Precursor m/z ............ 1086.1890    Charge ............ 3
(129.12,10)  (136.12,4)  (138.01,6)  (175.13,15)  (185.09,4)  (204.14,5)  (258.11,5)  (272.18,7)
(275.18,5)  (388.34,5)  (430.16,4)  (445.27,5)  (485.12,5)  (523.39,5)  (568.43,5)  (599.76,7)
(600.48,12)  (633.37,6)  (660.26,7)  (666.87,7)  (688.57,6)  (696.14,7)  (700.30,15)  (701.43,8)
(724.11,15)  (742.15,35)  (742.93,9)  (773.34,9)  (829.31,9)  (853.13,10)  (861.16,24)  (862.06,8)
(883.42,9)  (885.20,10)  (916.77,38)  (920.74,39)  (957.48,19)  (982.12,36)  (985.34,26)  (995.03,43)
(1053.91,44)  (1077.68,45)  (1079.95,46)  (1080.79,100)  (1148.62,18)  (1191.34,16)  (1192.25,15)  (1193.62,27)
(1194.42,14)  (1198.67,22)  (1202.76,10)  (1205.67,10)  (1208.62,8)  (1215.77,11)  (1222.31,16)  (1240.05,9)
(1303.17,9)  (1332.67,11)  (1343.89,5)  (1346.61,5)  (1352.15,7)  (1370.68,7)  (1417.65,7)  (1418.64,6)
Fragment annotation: 885.20 -> y14++; 920.74 -> y15++; 1148.62 -> y19++; 957.48 -> y24+++; 1417.65 -> b13; 773.34 -> b15++; 1079.95 -> b20++; 1352.15 -> b24++; 985.34 -> b26+++; 1208.62 -> y9-H2O; 829.31 -> b8-NH3; 204.14 -> a3; 660.26 -> a6; 175.13 -> y1 or b2; 700.30 -> y5-NH3 or b13-H2O++; 136.12 -> Imm-Y; 1418.64 -> b13 isotope
First choice: SSGRYHSADDILDAGLDQ[Deamidated]QQRPQYIHER
Assignment confidence: very weak, 20%
Competing matches: SSGRYHSADDILDAGLDQQQ[Deamidated]RPQYIHER (very weak, 20%); SSGRYHSADDILDAGLDQQ[Deamidated]QRPQYIHER (very weak, 20%); SSGRYHSADDILDAGLDQQQRPQ[Deamidated]YIHER (very weak, 15%)

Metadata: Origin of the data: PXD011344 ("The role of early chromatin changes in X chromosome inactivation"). Sample from Mus musculus. Recorded for this sample: strain: TX1072 female embryonic stem cell line or derived clone; material: embryonic stem cell nuclear extract; extract: anti-FLAG immunoprecipitation, on-bead digest. Digested with trypsin. Mass spectrometer: Orbitrap Fusion. Fragmentation method: HCD. MS2 resolution: low (0.5 m/z tolerance).